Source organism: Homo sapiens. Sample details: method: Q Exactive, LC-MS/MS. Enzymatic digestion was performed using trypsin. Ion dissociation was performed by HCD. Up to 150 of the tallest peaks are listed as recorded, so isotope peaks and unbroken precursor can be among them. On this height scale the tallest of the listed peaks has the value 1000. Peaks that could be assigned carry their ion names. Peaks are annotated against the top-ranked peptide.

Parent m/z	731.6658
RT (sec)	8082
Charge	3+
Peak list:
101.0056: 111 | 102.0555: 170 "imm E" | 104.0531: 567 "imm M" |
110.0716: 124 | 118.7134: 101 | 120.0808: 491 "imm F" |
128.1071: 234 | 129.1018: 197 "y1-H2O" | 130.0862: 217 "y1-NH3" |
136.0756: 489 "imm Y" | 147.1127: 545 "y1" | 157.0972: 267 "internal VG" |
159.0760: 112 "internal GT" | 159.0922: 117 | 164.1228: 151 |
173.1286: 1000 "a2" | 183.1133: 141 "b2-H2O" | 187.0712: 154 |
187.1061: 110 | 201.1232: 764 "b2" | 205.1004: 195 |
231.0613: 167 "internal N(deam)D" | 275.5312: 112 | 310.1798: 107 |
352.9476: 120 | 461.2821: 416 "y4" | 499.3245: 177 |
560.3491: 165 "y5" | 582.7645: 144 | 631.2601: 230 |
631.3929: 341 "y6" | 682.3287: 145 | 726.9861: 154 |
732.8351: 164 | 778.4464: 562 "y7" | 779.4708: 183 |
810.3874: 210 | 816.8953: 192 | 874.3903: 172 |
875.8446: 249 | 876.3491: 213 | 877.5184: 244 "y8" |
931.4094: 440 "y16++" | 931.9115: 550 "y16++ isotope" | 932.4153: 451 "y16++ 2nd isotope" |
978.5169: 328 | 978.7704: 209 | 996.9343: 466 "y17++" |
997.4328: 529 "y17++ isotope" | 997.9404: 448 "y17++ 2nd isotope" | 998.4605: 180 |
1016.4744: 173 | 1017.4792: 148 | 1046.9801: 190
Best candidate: VTMN(deam)DEDMDTYVFAVGTRK
Posterior probability: 0.90
Molecular formula: C93H145N23O34S2; Precursor mass error: -0.5 ppm; Explained intensity: 66%; Residues whose order the peaks leave open: V1-T2, N4-Y11, G16-R18